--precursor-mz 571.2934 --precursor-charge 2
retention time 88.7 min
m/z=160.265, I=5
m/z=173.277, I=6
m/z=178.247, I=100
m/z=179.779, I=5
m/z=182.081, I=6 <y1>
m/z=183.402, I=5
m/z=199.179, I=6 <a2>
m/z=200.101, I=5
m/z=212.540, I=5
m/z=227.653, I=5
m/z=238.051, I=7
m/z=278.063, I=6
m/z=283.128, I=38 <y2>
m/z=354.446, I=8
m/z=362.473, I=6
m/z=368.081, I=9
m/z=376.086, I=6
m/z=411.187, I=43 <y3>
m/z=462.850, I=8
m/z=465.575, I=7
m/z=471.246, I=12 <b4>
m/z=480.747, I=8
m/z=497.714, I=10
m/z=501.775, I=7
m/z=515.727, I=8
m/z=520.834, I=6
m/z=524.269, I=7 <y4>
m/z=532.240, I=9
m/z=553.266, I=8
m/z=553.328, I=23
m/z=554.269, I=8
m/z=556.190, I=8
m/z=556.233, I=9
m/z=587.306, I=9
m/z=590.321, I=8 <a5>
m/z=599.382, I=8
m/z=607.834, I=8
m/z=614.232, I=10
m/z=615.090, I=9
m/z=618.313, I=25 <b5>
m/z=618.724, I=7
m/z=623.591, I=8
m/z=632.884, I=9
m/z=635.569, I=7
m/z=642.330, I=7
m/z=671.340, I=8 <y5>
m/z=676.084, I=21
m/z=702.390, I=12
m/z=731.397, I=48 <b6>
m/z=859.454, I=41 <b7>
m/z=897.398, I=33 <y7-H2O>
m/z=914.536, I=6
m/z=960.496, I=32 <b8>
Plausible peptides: {"ILDEFLQTY": "99%"}
Modified residues: none
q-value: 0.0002
Precursor neutral mass: 1140.572 Da

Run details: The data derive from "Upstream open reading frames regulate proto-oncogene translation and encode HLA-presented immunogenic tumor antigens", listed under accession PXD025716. Sample organism: Homo sapiens. Recorded for this sample: material: CD34-enriched hematopoietic progenitor cells from mobilized blood; clinical group: benign (no hematological malignancy); extract: HLA class I peptides (W6/32 immunoaffinity); method: nano-LC-MS/MS, Orbitrap Fusion Lumos, CID, positive. The peptides were analyzed without enzymatic digestion. The fragments were produced by CID.